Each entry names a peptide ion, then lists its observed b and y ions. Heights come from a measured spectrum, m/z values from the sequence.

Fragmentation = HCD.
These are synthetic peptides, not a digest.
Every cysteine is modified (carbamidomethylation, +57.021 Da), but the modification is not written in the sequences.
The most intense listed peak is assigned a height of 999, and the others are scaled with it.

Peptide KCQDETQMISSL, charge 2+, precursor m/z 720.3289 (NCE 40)
[
(132.102 585) <y1>
(219.134 999) <y2>
(289.133 171) <b2>
(306.166 182) <y3>
(381.658 124) <b6 2+>
(417.191 173) <b3>
(445.687 41) <b7 2+>
(511.208 33) <b8 2+>
(532.218 390) <b4>
(661.261 429) <b5>
(762.309 279) <b6>
(890.367 806) <b7>
(1021.408 356) <b8>
]

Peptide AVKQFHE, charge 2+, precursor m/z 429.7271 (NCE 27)
[
(148.060 66) <y1>
(171.113 279) <b2>
(285.119 158) <y2>
(299.208 100) <b3>
(344.674 471) <y5 2+>
(356.200 121) <b6 2+>
(394.208 553) <y6 2+>
(432.188 95) <y3>
(560.246 169) <y4>
(688.341 999) <y5>
]

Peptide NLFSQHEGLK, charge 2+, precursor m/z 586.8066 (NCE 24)
[
(147.113 211) <y1>
(228.134 587) <b2>
(317.218 100) <y3>
(375.203 341) <b3>
(446.261 146) <y4>
(462.235 79) <b4>
(473.243 618) <y8 2+>
(529.785 190) <y9 2+>
(583.320 160) <y5>
(711.378 125) <y6>
(798.410 897) <y7>
(856.395 74) <b7>
(945.479 999) <y8>
(1026.500 159) <b9>
]

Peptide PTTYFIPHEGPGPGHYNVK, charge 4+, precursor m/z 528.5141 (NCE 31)
[
(147.113 220) <y1>
(199.108 254) <b2>
(246.181 42) <y2>
(360.224 50) <y3>
(407.714 118) <y7 2+>
(436.225 34) <y8 2+>
(463.219 45) <b4>
(463.562 323) <y13 3+>
(479.245 59) <b8 2+>
(484.751 93) <y9 2+>
(513.262 195) <y10 2+>
(523.287 249) <y4>
(550.279 57) <y15 3+>
(572.277 54) <b10 2+>
(577.783 64) <y11 2+>
(604.634 73) <y16 3+>
(610.287 149) <b5>
(638.316 154) <y17 3+>
(646.313 181) <y12 2+>
(649.314 57) <b12 2+>
(694.839 999) <y13 2+>
(717.368 61) <y6>
(751.381 199) <y14 2+>
(824.915 306) <y15 2+>
(906.447 184) <y16 2+>
(968.495 53) <y9>
(1025.516 74) <y10>
]

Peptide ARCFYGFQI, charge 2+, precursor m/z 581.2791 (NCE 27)
[
(132.102 257) <y1>
(260.160 211) <y2>
(451.703 146) <b7 2+>
(535.245 127) <b4>
(698.308 533) <b5>
(755.329 999) <b6>
(902.398 986) <b7>
(1030.456 348) <b8>
]

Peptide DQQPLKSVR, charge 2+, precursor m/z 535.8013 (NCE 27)
[
(175.119 55) <y1>
(244.093 344) <b2>
(274.187 12) <y2>
(350.229 69) <y6 2+>
(361.219 101) <y3>
(372.151 165) <b3>
(414.259 64) <y7 2+>
(469.204 13) <b4>
(478.288 309) <y8 2+>
(489.314 58) <y4>
(582.288 11) <b5>
(602.398 35) <y5>
(699.451 999) <y6>
(797.415 6) <b7>
(827.510 200) <y7>
(896.484 16) <b8>
]

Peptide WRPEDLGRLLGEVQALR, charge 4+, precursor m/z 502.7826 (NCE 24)
[
(175.119 31) <y1>
(180.124 8) <y3 2+>
(244.153 54) <y4 2+>
(285.145 4) <b4 2+>
(288.203 57) <y2>
(293.687 72) <y5 2+>
(342.659 15) <b5 2+>
(343.188 9) <b2>
(359.240 295) <y3>
(375.205 5) <b9 3+>
(399.201 19) <b6 2+>
(412.900 3) <b10 3+>
(427.711 3) <b7 2+>
(431.907 11) <b11 3+>
(442.273 4) <y12 3+>
(474.921 60) <b12 3+>
(480.616 9) <y13 3+>
(487.299 376) <y4>
(507.944 10) <b13 3+>
(550.630 13) <b14 3+>
(555.981 20) <y15 3+>
(562.304 17) <b9 2+>
(574.309 4) <b15 3+>
(586.367 39) <y5>
(606.365 64) <y11 2+>
(608.015 39) <y16 3+>
(618.846 85) <b10 2+>
(647.357 98) <b11 2+>
(662.907 16) <y12 2+>
(684.310 46) <b5>
(711.878 999) <b12 2+>
(720.420 11) <y13 2+>
(761.412 292) <b13 2+>
(772.431 4) <y7>
(825.442 31) <b14 2+>
(860.960 4) <b15 2+>
]